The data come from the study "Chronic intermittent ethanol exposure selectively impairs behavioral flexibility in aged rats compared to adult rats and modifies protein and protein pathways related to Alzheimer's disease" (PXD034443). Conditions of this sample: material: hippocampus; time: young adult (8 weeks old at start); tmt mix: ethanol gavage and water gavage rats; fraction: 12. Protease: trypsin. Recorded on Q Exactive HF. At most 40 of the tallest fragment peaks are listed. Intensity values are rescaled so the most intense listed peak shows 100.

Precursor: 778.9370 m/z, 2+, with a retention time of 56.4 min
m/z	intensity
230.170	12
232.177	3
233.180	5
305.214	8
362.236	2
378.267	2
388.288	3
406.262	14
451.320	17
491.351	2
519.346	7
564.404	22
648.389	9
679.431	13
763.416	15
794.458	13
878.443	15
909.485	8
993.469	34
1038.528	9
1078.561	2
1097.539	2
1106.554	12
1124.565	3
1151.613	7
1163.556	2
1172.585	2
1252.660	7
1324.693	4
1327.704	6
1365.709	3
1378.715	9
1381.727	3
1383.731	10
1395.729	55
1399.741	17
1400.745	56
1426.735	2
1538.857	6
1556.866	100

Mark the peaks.
ion	m/z
precursor	1556.866
b6	993.469
y2	564.404
y1	451.320
b4	763.416
b5	878.443
b1	406.262
y3	679.431
y4	794.458
b7	1106.554
y6	1038.528
b3	648.389
intact tag	305.214
y5	909.485
y7	1151.613
b2	519.346
a1	378.267
a2	491.351
a7	1078.561

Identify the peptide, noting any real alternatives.
* (tmtpro)-TIEDDDLK(tmtpro): 99%

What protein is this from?
Protein phosphatase 1H (Ppm1h, Q5M821), residues 361 to 368.

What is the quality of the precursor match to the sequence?
m/z (calc) = 778.9368; error = +0.3 ppm.